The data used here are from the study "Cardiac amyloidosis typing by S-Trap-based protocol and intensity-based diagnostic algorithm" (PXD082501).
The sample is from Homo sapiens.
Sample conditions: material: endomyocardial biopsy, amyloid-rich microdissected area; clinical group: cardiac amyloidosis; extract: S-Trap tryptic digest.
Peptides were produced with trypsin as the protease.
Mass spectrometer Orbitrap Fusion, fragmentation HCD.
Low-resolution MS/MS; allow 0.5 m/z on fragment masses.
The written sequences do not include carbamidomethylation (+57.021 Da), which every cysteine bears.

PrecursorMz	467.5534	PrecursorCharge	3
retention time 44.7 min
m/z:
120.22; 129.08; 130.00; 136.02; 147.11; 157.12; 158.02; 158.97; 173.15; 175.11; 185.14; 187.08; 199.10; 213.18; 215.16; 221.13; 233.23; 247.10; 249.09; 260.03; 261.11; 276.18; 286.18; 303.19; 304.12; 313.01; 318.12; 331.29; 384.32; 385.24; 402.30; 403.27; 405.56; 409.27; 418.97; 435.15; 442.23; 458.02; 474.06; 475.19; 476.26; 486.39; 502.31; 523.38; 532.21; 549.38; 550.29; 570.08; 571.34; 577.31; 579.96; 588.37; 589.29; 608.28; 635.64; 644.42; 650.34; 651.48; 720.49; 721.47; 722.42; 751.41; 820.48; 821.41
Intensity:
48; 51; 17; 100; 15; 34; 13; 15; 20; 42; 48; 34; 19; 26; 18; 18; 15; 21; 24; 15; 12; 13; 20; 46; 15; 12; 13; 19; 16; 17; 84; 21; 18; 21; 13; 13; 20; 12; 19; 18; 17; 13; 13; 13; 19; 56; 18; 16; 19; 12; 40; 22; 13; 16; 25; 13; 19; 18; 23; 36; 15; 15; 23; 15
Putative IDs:
  QSDAGEYTFVAGR 99%
Theoretical neutral mass: 1399.6368 Da; Intensity explained: 40%; Protein match: Titin (TTN, Q8WZ42); Species: Homo sapiens; Measured neutral mass: 1399.638 Da
Fragment annotation: 120.22 is imm(F), 136.02 is imm(Y), 157.12 is y1-H2O, 175.11 is y1, 199.10 is b2-NH3, 215.16 is y2-NH3, 303.19 is y3, 384.32 is y4-H2O, 385.24 is y4-NH3 or b4-NH3, 402.30 is y4, 403.27 is y4 M+1, 442.23 is b5-NH3, 549.38 is y5, 550.29 is y5 M+1, 588.37 is b6, 650.34 is y6, 751.41 is b7